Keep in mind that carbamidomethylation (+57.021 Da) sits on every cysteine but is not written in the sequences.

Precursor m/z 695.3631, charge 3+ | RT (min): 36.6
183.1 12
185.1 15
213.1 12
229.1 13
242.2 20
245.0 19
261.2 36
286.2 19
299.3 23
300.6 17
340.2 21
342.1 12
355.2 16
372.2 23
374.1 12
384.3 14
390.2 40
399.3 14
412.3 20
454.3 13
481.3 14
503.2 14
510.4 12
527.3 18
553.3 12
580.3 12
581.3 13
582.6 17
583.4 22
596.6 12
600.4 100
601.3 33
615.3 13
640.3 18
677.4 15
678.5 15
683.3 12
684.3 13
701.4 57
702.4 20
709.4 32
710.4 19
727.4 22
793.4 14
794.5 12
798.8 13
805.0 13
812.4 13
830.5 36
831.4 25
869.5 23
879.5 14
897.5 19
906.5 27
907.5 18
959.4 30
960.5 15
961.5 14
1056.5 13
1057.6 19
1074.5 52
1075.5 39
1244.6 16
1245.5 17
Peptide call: IQGLVESIGLDEETPIENK (0.99)
Chemical formula: C90H150N22O34
Calculated mass: 2083.0685 Da
Mass error: -0.5 ppm
Backbone bonds with an ion: 15 of 18
Measured neutral mass: 2083.067 Da
Order not fixed by the main ion series: I1-Q2, V5-E6, N18-K19
Fragment matches: 242.2 = b2, 261.2 = y2, 299.3 = b3, 372.2 = y3-H2O, 384.3 = a4, 390.2 = y3, 412.3 = b4, 503.2 = y4, 600.4 = y5, 601.3 = y5 iso1, 640.3 = b6, 684.3 = y6-NH3, 701.4 = y6, 702.4 = y6 iso1, 709.4 = b7-H2O, 727.4 = b7, 830.5 = y7, 879.5 = b9-H2O, 897.5 = b9, 959.4 = y8, 960.5 = y8 iso1, 1056.5 = y9-H2O, 1074.5 = y9, 1075.5 = y9 iso1, 1244.6 = y11

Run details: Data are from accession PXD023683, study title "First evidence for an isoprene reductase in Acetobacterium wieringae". The sample: organism: enrichment culture (Acetobacterium wieringae and Comamonas sp.); material: cells; medium: H2/bicarbonate minimal medium; treatment: isoprene; time: 10 days. Proteins were digested with trypsin. Fragmentation was carried out by HCD, with Orbitrap Fusion Lumos as the instrument. Expect fragment mass errors of up to 0.5 m/z.